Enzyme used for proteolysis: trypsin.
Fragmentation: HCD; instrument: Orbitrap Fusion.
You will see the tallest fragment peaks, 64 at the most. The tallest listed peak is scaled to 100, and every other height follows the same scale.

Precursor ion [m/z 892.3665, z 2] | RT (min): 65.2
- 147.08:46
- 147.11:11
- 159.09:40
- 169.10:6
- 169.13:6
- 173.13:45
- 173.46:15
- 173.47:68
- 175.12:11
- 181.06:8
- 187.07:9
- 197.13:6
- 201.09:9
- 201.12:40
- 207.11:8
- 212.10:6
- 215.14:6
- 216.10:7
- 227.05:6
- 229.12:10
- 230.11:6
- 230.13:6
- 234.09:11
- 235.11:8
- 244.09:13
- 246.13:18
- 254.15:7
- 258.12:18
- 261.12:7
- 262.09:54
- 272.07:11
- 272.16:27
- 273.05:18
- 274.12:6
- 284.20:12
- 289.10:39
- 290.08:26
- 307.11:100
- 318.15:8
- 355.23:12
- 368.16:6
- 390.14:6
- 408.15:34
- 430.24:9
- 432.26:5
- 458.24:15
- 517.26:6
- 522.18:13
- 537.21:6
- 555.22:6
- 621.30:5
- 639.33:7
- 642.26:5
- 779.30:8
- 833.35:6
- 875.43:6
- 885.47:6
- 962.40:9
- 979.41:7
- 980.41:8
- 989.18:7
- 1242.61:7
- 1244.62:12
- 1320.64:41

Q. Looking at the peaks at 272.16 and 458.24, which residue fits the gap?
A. gap=186.08; residue=tryptophan (W); residue mass=186.08

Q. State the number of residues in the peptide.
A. Residue count: 14.

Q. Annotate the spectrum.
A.
147.08: y1 +Q
307.11: y2 +C[+57.0215]
408.15: y3 +T
555.22: y4 +F
642.26: y5 +S
201.12: b2 +TV
272.16: b3 +A
458.24: b4 +W
621.30: b5 +Y
979.41: b8 +DNE
289.10: y2-H2O
290.08: y2-NH3
390.14: y3-H2O
537.21: y4-H2O
254.15: b3-H2O
833.35: b7-NH3
173.13: a2
430.24: a4
207.11: int(SF-CO)
216.10: int(NE-CO)
230.13: int(AW-CO)
234.09: int(TC[+57.0215]-CO)
235.11: int(SF)
244.09: int(NE)
258.12: int(AW)
262.09: int(TC[+57.0215])
522.18: int(YDNE)
159.09: imm(W)
980.41: b8+i

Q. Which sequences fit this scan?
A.
1. TVAWYDNEYSFTC[+57.0215]Q, 99%

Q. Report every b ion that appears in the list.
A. b2, b3, b4, b5 and b8.

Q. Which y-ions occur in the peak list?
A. y1, y2, y3, y4 and y5.

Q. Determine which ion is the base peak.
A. m/z 307.11 is assigned as y2, that is, the last 2 residues (CQ), charge 1+.